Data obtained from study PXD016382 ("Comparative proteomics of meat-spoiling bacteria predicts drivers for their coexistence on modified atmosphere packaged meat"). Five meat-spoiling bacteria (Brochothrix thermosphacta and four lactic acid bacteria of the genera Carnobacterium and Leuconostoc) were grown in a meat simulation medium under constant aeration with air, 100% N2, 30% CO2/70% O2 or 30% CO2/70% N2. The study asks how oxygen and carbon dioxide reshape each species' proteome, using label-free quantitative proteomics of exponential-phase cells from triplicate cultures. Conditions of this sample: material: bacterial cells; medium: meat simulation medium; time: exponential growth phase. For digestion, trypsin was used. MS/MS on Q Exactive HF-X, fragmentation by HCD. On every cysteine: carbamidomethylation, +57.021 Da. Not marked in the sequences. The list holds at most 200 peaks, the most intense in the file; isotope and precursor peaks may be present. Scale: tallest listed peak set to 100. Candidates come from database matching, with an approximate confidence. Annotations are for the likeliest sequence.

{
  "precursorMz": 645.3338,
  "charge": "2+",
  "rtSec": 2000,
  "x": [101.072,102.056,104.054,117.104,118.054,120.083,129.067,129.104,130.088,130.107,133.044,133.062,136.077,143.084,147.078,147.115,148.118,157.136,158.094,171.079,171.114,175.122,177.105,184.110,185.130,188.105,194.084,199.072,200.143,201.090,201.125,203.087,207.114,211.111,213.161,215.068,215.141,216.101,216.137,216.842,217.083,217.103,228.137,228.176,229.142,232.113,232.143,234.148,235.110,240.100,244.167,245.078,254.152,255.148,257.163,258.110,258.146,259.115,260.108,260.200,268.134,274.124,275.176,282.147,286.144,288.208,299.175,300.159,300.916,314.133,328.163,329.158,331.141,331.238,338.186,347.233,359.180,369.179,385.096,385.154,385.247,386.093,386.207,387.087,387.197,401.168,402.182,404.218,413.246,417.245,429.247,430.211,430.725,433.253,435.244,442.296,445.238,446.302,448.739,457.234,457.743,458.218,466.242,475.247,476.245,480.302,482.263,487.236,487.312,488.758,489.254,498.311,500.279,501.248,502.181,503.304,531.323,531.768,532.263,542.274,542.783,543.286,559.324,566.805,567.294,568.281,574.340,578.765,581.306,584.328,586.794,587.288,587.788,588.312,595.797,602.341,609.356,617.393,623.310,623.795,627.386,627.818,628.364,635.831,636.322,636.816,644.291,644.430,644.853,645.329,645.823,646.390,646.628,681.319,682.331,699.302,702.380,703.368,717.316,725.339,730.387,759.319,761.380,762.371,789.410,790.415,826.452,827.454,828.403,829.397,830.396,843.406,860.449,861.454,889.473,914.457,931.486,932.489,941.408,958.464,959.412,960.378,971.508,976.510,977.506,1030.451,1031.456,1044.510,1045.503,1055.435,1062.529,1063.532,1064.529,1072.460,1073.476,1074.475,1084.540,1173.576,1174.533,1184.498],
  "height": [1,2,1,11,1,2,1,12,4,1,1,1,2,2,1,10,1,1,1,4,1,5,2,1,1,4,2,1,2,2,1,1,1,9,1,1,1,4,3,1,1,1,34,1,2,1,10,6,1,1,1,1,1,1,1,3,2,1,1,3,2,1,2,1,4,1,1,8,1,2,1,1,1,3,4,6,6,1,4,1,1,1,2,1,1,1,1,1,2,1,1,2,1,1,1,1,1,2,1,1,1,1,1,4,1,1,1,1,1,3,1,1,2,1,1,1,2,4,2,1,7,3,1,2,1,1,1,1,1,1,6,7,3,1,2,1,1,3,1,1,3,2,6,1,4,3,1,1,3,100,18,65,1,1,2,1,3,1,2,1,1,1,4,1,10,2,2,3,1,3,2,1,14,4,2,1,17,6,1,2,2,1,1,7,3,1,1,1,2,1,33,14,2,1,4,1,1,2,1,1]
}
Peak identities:
- y1+, 175.12
- y2+, 338.19
- y3+, 475.25
- y5+, 702.38
- y6+, 789.41
- y7+, 860.45
- y7++, 430.73
- y8+, 931.49
- y8++, 466.24
- y9+, 1062.53
- y9++, 531.77
- y10++, 595.80
- b2+, 228.14
- b3+, 359.18
- y1-NH3+, 158.09
- y3-H2O+, 457.23
- y3-NH3+, 458.22
- y6-H2O++, 386.21
- y8-NH3+, 914.46
- y9-H2O+, 1044.51
- y9-NH3+, 1045.50
- y10-H2O++, 586.79
- y10-NH3++, 587.29
- b2-NH3+, 211.11
- a2+, 200.14
- precursor-H2O++, 636.32
- precursor++, 645.33
- int AA, 143.08
- int MA, 203.09
- int QM-CO, 232.11
- int QM, 260.11
- int MAA, 274.12
- immonium Q, 101.07
- immonium M, 104.05
- immonium Y, 136.08
- b2+ isotope, 229.14
- y10-NH3++ isotope, 587.79
- y6+ isotope, 790.42
- y7+ isotope, 861.45
- y8+ isotope, 932.49
- y9+ isotope, 1063.53
- y9+ 2nd isotope, 1064.53
Shortlist:
- VQMAASNLHYR	very high, 99%
Matched intensity: 46%
Bonds covered: 9 of 10
Protein: Cysteine--tRNA ligase (cysS, A0AAW9JV84)
Species: Carnobacterium maltaromaticum
Order not shown by the fragments: N7-L8